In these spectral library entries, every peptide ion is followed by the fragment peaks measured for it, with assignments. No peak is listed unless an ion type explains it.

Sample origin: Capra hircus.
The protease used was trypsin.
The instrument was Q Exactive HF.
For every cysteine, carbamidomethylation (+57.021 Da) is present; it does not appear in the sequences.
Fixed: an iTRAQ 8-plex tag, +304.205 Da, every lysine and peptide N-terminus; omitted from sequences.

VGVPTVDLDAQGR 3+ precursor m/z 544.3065
101.071 79 Q immonium
112.087 46 R-17 immonium
158.093 78 y1-17
159.077 31 DA-28 internal
171.113 233 PT-28 internal
173.129 66 TV-28 internal
175.119 172 y1
181.098 184 PT-18 internal
183.114 68 TV-18 internal
187.071 32 DA internal
199.108 179 PT internal
200.105 46 AQ internal
201.124 124 TV internal
229.118 77 DL internal
232.141 53 y2
343.174 38 y3-17
360.199 42 y3
376.285 91 a1
404.277 435 b1
413.203 95 PTVD internal
431.237 500 y4
461.298 999 b2
529.239 37 y5-17
532.372 222 a3
546.264 216 y5
560.367 429 b3
659.348 248 y6
740.459 38 b5-18
774.374 255 y7
873.444 111 y8
974.484 103 y9
1053.530 30 y10-18
1071.550 43 y10
Estimated confidence: 99%